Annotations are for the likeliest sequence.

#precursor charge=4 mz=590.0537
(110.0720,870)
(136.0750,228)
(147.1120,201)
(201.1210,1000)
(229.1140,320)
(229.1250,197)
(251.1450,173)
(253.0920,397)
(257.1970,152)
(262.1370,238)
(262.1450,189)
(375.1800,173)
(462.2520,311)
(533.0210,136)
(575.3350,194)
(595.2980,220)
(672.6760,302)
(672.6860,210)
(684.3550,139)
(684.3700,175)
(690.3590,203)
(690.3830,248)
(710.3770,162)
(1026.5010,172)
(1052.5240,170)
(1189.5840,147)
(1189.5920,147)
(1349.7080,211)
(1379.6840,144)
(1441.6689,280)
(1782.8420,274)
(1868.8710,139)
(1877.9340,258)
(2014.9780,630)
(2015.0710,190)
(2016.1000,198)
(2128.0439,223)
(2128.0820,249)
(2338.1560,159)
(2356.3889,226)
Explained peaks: {"y1 +K": 147.1120, "y2 +D": 262.1370, "y4 +SL": 462.2520, "y5 +I": 575.3350, "y6 +D": 690.3590, "y17(3+)": 672.6760, "y18(4+) +I": 533.0210, "b2 +DI": 229.1140, "b12(2+)": 684.3550, "b15 +YHD": 1782.8420, "b12-H2O": 1349.7080, "b16-H2O": 1877.9340, "a2": 201.1210, "int IH": 251.1450, "int HD": 253.0920, "imm. H": 110.0720, "imm. Y": 136.0750}
Ranked matches: {"DIIHDFQRGLTAYHDISLDK": 0.90}
Elemental formula: C105H161N29O33 | Calculated mass: 2356.1812 Da | Mass error: +1.9 ppm | Share of listed intensity explained: 53% | Bonds covered: 8 of 19 | Taxon: Homo sapiens | Measured neutral mass: 2356.186 Da | Residues the ladder does not order: D1-I2, H4-A12, Y13-H14, S17-L18

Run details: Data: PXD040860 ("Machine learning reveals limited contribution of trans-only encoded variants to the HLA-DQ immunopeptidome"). The sample derives from Homo sapiens. Digestion: none; peptides measured without protease treatment. Instrument used: TripleTOF 5600.